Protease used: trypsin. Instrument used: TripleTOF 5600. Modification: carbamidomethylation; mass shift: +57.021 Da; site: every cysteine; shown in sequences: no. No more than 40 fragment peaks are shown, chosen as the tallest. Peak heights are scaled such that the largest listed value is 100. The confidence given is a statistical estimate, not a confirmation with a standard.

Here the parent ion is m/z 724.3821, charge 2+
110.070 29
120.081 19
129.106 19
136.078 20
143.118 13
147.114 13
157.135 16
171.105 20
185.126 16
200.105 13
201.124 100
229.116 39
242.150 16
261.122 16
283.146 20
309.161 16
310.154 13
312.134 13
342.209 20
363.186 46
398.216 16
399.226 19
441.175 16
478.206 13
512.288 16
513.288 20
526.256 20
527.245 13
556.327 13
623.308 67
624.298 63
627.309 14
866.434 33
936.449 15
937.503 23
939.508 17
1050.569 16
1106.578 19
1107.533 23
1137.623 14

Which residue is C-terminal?
Lysine, K.

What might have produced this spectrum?
- DLLGLALEPYSEK 90%

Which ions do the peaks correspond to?
136.078 = Y immonium, 147.114 = y1, 201.124 = a2, 229.116 = b2, 242.150 = internal GLA, 363.186 = y3, 399.226 = b4, 526.256 = y4, 623.308 = y5, 936.449 = y8, 1106.578 = y10

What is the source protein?
Protein-glutamine gamma-glutamyltransferase 2 (TGM2, A0A5F9DES5), residues 680 to 692.

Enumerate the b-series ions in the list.
b2 and b4.

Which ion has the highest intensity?
The annotation at m/z 201.124 is a2, which stands for the first 2 residues (DL), charge 1+, minus CO.